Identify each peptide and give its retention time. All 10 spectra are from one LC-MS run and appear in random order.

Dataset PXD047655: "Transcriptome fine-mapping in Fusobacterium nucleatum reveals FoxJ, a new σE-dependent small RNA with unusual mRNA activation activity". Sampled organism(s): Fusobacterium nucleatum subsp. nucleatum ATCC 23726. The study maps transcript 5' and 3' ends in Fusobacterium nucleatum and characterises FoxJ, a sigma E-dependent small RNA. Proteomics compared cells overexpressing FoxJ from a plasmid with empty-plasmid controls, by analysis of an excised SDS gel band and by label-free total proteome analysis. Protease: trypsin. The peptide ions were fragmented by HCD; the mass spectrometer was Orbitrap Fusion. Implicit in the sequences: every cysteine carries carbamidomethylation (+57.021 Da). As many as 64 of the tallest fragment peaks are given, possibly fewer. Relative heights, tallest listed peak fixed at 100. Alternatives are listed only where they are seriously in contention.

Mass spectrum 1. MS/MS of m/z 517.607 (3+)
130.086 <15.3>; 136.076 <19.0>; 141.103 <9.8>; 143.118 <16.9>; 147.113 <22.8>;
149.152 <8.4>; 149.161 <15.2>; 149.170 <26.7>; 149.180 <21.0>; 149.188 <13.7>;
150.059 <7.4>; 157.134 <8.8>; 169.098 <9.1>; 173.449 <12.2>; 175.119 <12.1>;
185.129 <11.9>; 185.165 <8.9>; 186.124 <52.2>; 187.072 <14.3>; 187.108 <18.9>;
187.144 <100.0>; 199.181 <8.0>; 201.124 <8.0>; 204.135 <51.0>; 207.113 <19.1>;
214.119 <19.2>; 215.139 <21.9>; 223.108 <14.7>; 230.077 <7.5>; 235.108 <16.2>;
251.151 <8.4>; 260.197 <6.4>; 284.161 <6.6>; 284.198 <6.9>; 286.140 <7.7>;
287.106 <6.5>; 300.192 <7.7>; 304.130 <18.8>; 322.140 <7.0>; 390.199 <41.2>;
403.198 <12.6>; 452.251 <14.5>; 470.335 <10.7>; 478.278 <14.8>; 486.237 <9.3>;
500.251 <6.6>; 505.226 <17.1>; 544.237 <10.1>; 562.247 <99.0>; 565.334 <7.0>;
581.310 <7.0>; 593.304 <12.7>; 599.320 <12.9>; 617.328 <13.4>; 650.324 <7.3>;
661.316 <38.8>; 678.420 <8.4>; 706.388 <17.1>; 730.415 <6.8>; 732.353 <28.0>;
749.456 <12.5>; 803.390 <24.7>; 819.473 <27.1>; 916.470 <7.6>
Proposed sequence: TISFSVLAAVGDGEGK
Posterior probability: 99%
What each peak is: 147.113 = y1, 204.135 = y2, 390.199 = y4, 505.226 = y5, 562.247 = y6, 661.316 = y7, 732.353 = y8, 803.390 = y9, 916.470 = y10, 215.139 = b2, 130.086 = y1-NH3, 186.124 = y2-H2O, 187.108 = y2-NH3, 544.237 = y6-H2O, 284.161 = b3-H2O, 617.328 = b6-H2O, 730.415 = b7-H2O, 187.144 = a2, 157.134 = int. LA-CO, 185.129 = int. LA, 187.072 = int. GE, 201.124 = int. IS, 207.113 = int. SF-CO, 230.077 = int. GDG, 235.108 = int. SF, 284.198 = int. VLA, 300.192 = int. SVL, 304.130 = int. SFS-H2O, 322.140 = int. SFS
Elution time: 105.4 minutes

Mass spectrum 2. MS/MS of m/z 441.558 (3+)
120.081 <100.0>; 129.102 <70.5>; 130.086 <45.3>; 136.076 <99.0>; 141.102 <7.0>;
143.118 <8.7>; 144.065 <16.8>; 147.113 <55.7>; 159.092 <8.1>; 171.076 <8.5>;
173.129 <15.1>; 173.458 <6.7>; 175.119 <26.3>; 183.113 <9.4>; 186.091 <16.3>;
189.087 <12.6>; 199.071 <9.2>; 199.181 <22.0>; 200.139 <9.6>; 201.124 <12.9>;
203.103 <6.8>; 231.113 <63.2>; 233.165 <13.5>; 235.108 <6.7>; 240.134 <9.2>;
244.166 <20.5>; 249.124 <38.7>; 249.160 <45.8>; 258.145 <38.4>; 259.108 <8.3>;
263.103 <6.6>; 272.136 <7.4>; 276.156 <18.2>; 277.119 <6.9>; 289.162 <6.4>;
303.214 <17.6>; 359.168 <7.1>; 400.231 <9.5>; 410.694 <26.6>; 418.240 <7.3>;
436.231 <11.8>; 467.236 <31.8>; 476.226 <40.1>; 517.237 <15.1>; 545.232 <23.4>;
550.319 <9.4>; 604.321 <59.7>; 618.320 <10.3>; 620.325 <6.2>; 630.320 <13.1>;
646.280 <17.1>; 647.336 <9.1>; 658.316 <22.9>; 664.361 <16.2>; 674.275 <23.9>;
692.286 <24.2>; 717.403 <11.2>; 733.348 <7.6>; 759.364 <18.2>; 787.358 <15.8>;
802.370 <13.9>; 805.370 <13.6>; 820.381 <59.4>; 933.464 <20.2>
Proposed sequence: EFILSDRGEEK
Posterior probability: 99%
What each peak is: 147.113 = y1, 276.156 = y2, 203.103 = y3++, 618.320 = y5, 733.348 = y6, 820.381 = y7, 410.694 = y7++, 933.464 = y8, 467.236 = y8++, 277.119 = b2, 129.102 = y1-H2O, 130.086 = y1-NH3, 258.145 = y2-H2O, 802.370 = y7-H2O, 259.108 = b2-H2O, 249.124 = a2, 359.168 = int. SDR, 120.081 = Imm-F
Elution time: 57.3 minutes

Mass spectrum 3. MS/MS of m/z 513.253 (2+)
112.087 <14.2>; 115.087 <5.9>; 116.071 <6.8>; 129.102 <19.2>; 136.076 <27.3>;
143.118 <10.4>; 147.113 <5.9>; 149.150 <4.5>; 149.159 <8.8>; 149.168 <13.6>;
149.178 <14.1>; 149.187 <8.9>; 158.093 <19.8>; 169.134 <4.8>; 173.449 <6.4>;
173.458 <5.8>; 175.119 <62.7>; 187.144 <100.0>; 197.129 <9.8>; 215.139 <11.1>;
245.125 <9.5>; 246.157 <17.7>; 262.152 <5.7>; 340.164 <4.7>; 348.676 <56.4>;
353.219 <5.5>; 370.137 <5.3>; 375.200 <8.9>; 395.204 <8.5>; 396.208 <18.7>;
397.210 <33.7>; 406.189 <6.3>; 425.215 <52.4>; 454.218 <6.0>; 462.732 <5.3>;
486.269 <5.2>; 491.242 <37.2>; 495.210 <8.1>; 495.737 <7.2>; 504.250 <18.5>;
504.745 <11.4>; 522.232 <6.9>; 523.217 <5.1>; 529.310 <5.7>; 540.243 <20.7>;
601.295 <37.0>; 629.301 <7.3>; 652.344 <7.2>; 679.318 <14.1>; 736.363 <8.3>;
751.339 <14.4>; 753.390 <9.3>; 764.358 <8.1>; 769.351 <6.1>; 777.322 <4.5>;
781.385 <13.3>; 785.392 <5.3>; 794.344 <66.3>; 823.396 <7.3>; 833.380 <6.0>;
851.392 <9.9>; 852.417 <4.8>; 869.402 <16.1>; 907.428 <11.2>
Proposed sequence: TLDRDYSR
Posterior probability: 99%
What each peak is: 175.119 = y1, 262.152 = y2, 425.215 = y3, 540.243 = y4, 348.676 = y5++, 406.189 = y6++, 462.732 = y7++, 215.139 = b2, 486.269 = b4, 601.295 = b5, 764.358 = b6, 851.392 = b7, 158.093 = y1-NH3, 245.125 = y2-NH3, 522.232 = y4-H2O, 523.217 = y4-NH3, 679.318 = y5-NH3, 340.164 = y5-NH3++, 794.344 = y6-NH3, 907.428 = y7-NH3, 454.218 = y7-NH3++, 197.129 = b2-H2O, 833.380 = b7-H2O, 187.144 = a2, 736.363 = a6, 823.396 = a7, 504.250 = precursor-H2O++, 504.745 = precursor-NH3++, 112.087 = Imm-R-NH3, 136.076 = Imm-Y
Elution time: 30.6 minutes

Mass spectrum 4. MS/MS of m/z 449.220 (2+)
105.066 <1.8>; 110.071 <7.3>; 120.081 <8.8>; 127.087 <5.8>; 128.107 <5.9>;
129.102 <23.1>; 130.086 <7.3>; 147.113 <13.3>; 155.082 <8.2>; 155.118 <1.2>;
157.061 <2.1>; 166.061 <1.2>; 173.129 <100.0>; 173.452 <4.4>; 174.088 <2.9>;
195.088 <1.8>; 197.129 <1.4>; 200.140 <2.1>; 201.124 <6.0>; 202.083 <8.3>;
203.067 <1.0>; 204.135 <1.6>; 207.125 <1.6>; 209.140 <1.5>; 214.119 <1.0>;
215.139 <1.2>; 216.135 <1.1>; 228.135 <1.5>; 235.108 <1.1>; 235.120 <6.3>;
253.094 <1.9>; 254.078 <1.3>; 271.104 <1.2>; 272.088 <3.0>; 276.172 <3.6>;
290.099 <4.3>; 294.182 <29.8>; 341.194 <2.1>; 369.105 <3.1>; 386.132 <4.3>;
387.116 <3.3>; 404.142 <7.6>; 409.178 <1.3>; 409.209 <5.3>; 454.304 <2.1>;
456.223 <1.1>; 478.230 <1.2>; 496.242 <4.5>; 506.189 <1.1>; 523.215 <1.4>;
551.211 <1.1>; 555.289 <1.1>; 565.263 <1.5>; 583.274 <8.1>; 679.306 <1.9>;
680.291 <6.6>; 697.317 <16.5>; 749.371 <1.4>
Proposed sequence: SINSSDFK
Posterior probability: 99%
What each peak is: 147.113 = y1, 294.182 = y2, 409.209 = y3, 496.242 = y4, 583.274 = y5, 697.317 = y6, 201.124 = b2, 129.102 = y1-H2O, 130.086 = y1-NH3, 276.172 = y2-H2O, 478.230 = y4-H2O, 565.263 = y5-H2O, 679.306 = y6-H2O, 680.291 = y6-NH3, 173.129 = a2, 174.088 = int. NS-CO, 200.140 = int. IN-CO, 202.083 = int. NS, 203.067 = int. SD, 228.135 = int. IN, 272.088 = int. SSD-H2O, 290.099 = int. SSD, 404.142 = int. NSSD, 120.081 = Imm-F
Elution time: 43.2 minutes

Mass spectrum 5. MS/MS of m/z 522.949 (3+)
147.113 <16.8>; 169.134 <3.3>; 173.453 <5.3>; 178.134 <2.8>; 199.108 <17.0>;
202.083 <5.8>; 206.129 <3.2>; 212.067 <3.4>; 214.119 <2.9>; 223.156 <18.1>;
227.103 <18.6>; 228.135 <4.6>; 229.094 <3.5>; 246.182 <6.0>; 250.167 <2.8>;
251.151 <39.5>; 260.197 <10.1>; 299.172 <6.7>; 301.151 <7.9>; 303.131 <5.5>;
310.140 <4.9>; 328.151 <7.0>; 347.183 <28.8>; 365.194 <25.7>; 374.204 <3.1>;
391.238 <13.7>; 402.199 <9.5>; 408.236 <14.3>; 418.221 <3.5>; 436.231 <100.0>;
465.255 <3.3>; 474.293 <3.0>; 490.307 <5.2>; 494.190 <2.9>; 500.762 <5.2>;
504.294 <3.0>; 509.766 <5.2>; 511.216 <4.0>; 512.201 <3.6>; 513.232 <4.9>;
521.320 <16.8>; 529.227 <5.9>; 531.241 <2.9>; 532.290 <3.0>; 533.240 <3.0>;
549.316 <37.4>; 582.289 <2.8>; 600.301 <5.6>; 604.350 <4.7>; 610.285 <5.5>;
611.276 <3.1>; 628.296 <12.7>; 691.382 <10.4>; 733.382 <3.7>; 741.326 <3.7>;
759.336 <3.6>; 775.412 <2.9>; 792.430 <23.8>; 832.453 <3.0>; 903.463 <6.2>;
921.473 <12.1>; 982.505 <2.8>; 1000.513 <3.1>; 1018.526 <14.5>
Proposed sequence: HLNALPETSNVMLK
Posterior probability: 99%
What each peak is: 147.113 = y1, 260.197 = y2, 391.238 = y3, 490.307 = y4, 604.350 = y5, 691.382 = y6, 792.430 = y7, 921.473 = y8, 1018.526 = y9, 509.766 = y9++, 251.151 = b2, 365.194 = b3, 436.231 = b4, 549.316 = b5, 775.412 = b7, 903.463 = y8-H2O, 1000.513 = y9-H2O, 500.762 = y9-H2O++, 347.183 = b3-H2O, 418.221 = b4-H2O, 532.290 = b5-NH3, 223.156 = a2, 408.236 = a4, 521.320 = a5, 199.108 = int. PE-CO, 202.083 = int. SN, 214.119 = int. NV, 227.103 = int. PE, 228.135 = int. LN, 299.172 = int. LNA, 301.151 = int. SNV, 303.131 = int. TSN, 310.140 = int. PET-H2O, 328.151 = int. PET, 402.199 = int. TSNV, 529.227 = int. PETSN, 628.296 = int. PETSNV
Elution time: 70.2 minutes

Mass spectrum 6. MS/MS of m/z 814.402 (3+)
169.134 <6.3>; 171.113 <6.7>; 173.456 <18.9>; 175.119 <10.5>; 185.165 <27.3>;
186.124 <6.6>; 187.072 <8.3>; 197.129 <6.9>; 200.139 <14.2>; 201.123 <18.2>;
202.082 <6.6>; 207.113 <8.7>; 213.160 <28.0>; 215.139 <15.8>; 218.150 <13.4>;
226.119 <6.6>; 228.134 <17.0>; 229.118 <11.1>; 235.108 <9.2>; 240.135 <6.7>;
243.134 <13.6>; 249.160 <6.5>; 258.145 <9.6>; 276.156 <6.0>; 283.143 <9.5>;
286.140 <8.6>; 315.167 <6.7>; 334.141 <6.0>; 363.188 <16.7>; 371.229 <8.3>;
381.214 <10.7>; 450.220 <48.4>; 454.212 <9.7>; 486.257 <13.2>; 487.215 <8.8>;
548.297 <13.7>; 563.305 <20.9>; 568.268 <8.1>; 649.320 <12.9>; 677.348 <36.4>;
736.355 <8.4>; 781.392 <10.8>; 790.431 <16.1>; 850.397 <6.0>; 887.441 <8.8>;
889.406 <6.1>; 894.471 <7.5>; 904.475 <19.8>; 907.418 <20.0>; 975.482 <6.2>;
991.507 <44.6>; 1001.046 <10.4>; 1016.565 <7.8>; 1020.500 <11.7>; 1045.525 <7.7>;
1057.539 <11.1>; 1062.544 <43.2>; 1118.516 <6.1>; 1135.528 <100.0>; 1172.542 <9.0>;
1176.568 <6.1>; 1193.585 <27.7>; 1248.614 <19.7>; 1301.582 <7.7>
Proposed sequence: KIEDYSNGLDIMASNLNISSEK
Posterior probability: 99%
What each peak is: 276.156 = y2, 363.188 = y3, 450.220 = y4, 563.305 = y5, 677.348 = y6, 790.431 = y7, 904.475 = y8, 991.507 = y9, 1062.544 = y10, 1193.585 = y11, 371.229 = b3, 486.257 = b4, 649.320 = b5, 736.355 = b6, 850.397 = b7, 907.418 = b8, 454.212 = b8++, 1020.500 = b9, 1135.528 = b10, 568.268 = b10++, 1248.614 = b11, 258.145 = y2-H2O, 887.441 = y8-NH3, 1045.525 = y10-NH3, 1176.568 = y11-NH3, 889.406 = b8-H2O, 171.113 = int. GL, 200.139 = int. NL-CO, 201.123 = int. IS, 202.082 = int. SN, 215.139 = int. IE-CO, 228.134 = int. NL, 229.118 = int. LD, 243.134 = int. IE, 286.140 = int. GLD, 315.167 = int. SNL
Elution time: 97.7 minutes

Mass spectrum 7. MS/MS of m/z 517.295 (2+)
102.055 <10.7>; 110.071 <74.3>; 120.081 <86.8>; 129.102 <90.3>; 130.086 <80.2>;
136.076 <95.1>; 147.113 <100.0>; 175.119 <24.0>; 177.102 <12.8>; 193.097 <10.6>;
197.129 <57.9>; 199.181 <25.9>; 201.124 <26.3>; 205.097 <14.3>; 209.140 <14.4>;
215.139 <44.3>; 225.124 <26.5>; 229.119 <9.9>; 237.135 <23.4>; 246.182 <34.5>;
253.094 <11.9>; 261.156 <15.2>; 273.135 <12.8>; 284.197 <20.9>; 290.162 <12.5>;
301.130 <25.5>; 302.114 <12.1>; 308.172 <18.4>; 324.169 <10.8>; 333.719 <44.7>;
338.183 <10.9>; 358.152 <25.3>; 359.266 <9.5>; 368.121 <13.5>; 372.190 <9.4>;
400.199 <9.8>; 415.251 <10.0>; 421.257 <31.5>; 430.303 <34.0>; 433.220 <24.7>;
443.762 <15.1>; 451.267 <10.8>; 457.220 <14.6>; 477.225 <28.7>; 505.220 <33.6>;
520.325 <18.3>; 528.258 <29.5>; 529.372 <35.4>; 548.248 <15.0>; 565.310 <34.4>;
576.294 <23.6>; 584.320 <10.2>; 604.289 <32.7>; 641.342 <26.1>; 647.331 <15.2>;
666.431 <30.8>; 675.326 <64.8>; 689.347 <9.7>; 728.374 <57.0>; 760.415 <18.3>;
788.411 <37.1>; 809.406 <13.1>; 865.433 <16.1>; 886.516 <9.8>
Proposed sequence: FGYHVALVK
Posterior probability: 99%
What each peak is: 147.113 = y1, 246.182 = y2, 359.266 = y3, 430.303 = y4, 529.372 = y5, 666.431 = y6, 333.719 = y6++, 415.251 = y7++, 886.516 = y8, 443.762 = y8++, 205.097 = b2, 505.220 = b4, 604.289 = b5, 675.326 = b6, 788.411 = b7, 129.102 = y1-H2O, 130.086 = y1-NH3, 177.102 = a2, 477.225 = a4, 576.294 = a5, 647.331 = a6, 760.415 = a7, 209.140 = int. HV-CO, 237.135 = int. HV, 273.135 = int. YH-CO, 284.197 = int. VAL, 301.130 = int. YH, 308.172 = int. HVA, 358.152 = int. GYH, 400.199 = int. YHV, 421.257 = int. HVAL, 457.220 = int. GYHV, 110.071 = Imm-H, 120.081 = Imm-F, 136.076 = Imm-Y
Likely co-fragmented peptide: ELGGVDDHYNLYR/3 at m/z 517.58, with 175.119 = y1, 338.183 = y2, 451.267 = y3, 565.310 = y4, 728.374 = y5, 865.433 = y6
Elution time: 66.4 minutes

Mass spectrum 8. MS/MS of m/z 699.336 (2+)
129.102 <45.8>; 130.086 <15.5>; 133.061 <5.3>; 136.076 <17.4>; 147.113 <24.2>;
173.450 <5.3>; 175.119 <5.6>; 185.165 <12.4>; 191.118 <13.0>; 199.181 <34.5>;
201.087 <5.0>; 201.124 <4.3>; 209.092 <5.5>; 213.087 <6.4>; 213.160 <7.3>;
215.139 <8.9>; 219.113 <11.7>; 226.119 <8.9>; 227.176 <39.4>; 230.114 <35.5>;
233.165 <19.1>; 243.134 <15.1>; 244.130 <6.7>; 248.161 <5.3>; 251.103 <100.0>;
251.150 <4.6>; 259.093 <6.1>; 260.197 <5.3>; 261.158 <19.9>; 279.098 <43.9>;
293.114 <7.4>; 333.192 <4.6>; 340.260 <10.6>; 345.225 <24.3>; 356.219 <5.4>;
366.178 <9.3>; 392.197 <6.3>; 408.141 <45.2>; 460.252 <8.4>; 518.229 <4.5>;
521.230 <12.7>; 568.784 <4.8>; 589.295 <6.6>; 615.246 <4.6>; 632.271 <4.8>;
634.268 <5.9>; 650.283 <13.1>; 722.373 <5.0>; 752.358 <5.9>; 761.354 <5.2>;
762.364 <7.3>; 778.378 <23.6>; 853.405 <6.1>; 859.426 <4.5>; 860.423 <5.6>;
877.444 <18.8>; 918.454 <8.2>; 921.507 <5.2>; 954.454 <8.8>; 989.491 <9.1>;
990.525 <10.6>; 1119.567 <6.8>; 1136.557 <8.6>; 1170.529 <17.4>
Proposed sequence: DYELVKEEMNK
Posterior probability: 99%
What each peak is: 147.113 = y1, 261.158 = y2, 392.197 = y3, 650.283 = y5, 778.378 = y6, 990.525 = y8, 1119.567 = y9, 279.098 = b2, 408.141 = b3, 521.230 = b4, 129.102 = y1-H2O, 130.086 = y1-NH3, 244.130 = y2-NH3, 632.271 = y5-H2O, 761.354 = y6-NH3, 860.423 = y7-NH3, 859.426 = b7-H2O, 251.103 = a2, 185.165 = int. LV-CO, 213.160 = int. LV, 215.139 = int. EL-CO, 243.134 = int. EL, 259.093 = int. EE, 293.114 = int. YE, 518.229 = int. KEEM, 136.076 = Imm-Y
Elution time: 64.1 minutes

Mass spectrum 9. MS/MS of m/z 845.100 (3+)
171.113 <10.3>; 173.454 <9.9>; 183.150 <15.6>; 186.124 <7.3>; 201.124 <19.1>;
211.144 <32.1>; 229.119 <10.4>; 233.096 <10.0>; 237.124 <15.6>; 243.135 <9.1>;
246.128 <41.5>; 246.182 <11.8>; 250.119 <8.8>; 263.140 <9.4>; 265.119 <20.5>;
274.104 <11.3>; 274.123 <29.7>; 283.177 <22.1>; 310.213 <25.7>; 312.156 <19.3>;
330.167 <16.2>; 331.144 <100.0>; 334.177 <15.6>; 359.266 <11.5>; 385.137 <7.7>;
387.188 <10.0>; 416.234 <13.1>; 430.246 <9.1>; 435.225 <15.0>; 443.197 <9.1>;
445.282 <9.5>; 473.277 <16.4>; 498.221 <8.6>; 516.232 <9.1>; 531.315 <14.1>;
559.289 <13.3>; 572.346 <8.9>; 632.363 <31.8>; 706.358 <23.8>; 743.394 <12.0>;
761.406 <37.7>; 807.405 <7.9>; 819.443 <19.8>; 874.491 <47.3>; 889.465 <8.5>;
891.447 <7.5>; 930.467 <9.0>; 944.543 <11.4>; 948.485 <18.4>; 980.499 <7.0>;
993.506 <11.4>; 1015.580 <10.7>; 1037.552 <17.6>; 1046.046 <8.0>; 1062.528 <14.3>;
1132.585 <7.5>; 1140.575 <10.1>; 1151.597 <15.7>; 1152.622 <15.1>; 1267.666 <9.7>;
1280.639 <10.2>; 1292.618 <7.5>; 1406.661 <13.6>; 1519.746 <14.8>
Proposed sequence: GLYTPGKFEFLENYLETGDLVK
Posterior probability: 99%
What each peak is: 246.182 = y2, 359.266 = y3, 531.315 = y5, 632.363 = y6, 761.406 = y7, 874.491 = y8, 1037.552 = y9, 1151.597 = y10, 1280.639 = y11, 171.113 = b2, 334.177 = b3, 435.225 = b4, 993.506 = b9, 1140.575 = b10, 743.394 = y7-H2O, 274.104 = int. TGD, 283.177 = int. PGK, 387.188 = int. TGDL, 430.246 = int. PGKF, 559.289 = int. PGKFE, 706.358 = int. PGKFEF
Likely co-fragmented peptide: CLGIPLVYVLNCSGVKLDEQEK/3 at m/z 845.44, with 274.123 = b2, 331.144 = b3, 889.465 = y7, 1132.585 = y10, 1292.618 = y11, 1406.661 = y12, 1519.746 = y13
Elution time: 121.6 minutes

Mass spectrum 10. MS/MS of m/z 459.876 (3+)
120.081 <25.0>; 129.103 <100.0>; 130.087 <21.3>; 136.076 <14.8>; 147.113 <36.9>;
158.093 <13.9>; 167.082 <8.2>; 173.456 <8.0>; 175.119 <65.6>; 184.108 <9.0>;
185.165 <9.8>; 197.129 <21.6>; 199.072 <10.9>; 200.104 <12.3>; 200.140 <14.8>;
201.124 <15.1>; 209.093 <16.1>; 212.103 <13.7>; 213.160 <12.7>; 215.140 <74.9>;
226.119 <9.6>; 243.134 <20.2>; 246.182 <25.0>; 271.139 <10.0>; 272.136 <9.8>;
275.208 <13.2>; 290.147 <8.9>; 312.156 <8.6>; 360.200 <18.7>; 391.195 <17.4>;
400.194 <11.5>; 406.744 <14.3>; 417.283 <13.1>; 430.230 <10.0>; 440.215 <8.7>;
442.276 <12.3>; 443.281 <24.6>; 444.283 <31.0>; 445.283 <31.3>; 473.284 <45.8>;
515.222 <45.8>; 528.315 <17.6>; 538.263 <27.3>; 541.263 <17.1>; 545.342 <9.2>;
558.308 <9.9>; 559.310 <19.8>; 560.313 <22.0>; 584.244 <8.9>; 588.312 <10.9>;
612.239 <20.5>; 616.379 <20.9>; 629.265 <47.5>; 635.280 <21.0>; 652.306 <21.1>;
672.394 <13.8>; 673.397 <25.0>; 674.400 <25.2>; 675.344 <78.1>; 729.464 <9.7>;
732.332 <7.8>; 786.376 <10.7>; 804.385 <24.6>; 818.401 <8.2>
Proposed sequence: RNEDNPNFTDR
Posterior probability: 99%
What each peak is: 175.119 = y1, 290.147 = y2, 391.195 = y3, 538.263 = y4, 652.306 = y5, 400.194 = b3, 515.222 = b4, 629.265 = b5, 158.093 = y1-NH3, 272.136 = y2-H2O, 635.280 = y5-NH3, 732.332 = y6-NH3, 612.239 = b5-NH3, 120.081 = Imm-F
Elution time: 36.3 minutes